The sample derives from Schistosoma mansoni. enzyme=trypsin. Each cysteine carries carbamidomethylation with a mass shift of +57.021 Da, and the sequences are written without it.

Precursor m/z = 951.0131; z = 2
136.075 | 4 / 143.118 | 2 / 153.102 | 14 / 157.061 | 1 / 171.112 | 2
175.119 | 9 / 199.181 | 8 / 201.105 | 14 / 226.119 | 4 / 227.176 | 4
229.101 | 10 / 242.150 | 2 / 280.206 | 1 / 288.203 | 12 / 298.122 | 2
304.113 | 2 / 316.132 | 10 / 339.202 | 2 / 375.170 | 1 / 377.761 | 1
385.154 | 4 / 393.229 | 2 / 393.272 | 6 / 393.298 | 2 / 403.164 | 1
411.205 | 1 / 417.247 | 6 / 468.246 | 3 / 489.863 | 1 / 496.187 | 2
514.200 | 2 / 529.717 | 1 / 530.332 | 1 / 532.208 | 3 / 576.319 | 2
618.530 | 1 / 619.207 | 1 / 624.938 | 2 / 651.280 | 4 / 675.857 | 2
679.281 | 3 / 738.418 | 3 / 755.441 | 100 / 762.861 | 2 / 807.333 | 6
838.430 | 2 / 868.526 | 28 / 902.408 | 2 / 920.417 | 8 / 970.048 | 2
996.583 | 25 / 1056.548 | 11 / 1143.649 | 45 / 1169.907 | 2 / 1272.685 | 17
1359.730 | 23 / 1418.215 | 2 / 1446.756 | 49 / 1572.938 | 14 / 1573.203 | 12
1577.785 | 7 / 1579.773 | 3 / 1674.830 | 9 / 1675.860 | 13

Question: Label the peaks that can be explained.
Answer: 175.12 = y1 | 199.18 = a2 | 201.11 = int PM-CO | 226.12 = int PQ | 227.18 = b2 | 229.10 = int PM | 242.15 = int QL | 288.20 = y2 | 298.12 = int PMS-H2O | 304.11 = int SSE | 316.13 = int PMS | 339.20 = int QLP | 403.16 = int PMSS | 417.25 = y3 | 468.25 = int PQIE | 530.33 = y4 | 532.21 = int PMSSE | 738.42 = y6-NH3 | 755.44 = y6 | 868.53 = y7 | 996.58 = y8 | 1143.65 = y9 | 1272.69 = y10 | 1359.73 = y11 | 1446.76 = y12 | 1577.79 = y13 | 1674.83 = y14

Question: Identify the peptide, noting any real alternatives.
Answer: LLPMSSEFQLPQIELR
Estimated confidence: very strong, 99%

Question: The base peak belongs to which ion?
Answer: At m/z 755.441: y6, corresponding to the last 6 residues (PQIELR), charge 1+.

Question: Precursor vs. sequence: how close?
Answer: Computed m/z 951.0137, giving -0.6 ppm error.